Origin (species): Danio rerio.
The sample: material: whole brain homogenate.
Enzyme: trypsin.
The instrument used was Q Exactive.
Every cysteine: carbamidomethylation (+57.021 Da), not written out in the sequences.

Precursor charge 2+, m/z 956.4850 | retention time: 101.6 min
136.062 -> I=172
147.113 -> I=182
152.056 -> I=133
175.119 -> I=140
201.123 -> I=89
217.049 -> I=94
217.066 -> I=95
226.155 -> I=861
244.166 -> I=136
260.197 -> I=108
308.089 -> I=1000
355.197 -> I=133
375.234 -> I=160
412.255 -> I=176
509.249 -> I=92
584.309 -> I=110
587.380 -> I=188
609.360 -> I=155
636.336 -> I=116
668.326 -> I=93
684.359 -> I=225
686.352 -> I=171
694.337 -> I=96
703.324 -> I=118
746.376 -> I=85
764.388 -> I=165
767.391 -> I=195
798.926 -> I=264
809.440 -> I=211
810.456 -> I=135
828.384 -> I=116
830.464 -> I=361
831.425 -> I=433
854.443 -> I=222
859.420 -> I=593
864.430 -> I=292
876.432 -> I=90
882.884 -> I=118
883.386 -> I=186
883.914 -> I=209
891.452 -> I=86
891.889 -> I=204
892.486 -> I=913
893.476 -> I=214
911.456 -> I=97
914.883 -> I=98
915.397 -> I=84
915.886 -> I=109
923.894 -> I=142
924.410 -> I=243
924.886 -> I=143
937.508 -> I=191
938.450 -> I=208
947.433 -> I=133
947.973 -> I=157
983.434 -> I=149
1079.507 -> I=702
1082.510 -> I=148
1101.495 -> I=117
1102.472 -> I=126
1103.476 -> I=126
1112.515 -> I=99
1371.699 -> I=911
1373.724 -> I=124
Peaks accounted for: y1 +K at 147.113, y2 +L at 260.197, y7 at 830.464, y12 at 1371.699, y12 2+ at 686.352, y14 2+ +PK at 798.926, b9 at 983.434, b10 +V at 1082.510, y15-H2O 2+ at 854.443, parent-NH3 2+ at 947.973
Peptide: ADEPKPSEEVPSKEELK 0.90
Elemental formula: C82H134N20O32
Mass error: +4.3 ppm
Explained intensity: 19%
Measured neutral mass: 1910.955 Da
Order not fixed by the main ion series: A1-E3, P4-K5, P6-E9, P11-E15